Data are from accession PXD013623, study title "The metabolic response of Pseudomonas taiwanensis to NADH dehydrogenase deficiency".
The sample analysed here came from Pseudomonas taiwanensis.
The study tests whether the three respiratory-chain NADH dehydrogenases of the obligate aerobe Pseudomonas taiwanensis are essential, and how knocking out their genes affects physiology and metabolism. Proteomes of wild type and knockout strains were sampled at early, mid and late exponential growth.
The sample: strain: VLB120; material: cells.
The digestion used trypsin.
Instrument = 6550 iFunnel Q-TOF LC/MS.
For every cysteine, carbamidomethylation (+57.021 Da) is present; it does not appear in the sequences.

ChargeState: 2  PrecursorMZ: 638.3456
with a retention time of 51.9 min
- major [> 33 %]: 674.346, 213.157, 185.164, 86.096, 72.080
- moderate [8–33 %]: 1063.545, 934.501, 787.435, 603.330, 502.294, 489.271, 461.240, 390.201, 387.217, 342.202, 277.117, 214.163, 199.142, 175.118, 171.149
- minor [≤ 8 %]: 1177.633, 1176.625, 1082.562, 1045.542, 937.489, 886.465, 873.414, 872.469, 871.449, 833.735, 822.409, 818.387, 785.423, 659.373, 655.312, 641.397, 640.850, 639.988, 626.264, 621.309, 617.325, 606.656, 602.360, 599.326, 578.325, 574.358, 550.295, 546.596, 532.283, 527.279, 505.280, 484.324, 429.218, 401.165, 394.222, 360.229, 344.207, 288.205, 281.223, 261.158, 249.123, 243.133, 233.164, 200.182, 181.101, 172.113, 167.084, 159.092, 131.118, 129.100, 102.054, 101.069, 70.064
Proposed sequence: VLEFLGDDVIR, very strong, 99%
Chemical formula: C58H94N14O18; Theoretical neutral mass: 1274.6871 Da; Share of listed intensity explained: 72%; Bonds covered: 9 of 10; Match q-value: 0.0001; Protein's organism: Pseudomonas taiwanensis; Observed mass: 1274.677 Da; Residues the ladder does not order: D8-V9
Fragment assignments: 175.118 (y1); 288.205 (y2); 502.294 (y4); 617.325 (y5); 674.346 (y6); 787.435 (y7); 394.222 (y7++); 934.501 (y8); 1063.545 (y9); 532.283 (y9++); 1176.625 (y10); 213.157 (b2); 342.202 (b3); 489.271 (b4); 602.360 (b5); 659.373 (b6); 599.326 (y5-H2O); 1045.542 (y9-H2O); 185.164 (a2); 574.358 (a5); 233.164 (internal FL-CO); 243.133 (internal LE); 249.123 (internal EF-CO); 261.158 (internal FL); 277.117 (internal EF); 390.201 (internal LEF); 401.165 (internal LGDD); 72.080 (Imm-V); 86.096 (Imm-L/I); 102.054 (Imm-E); 1177.633 (y10 13C)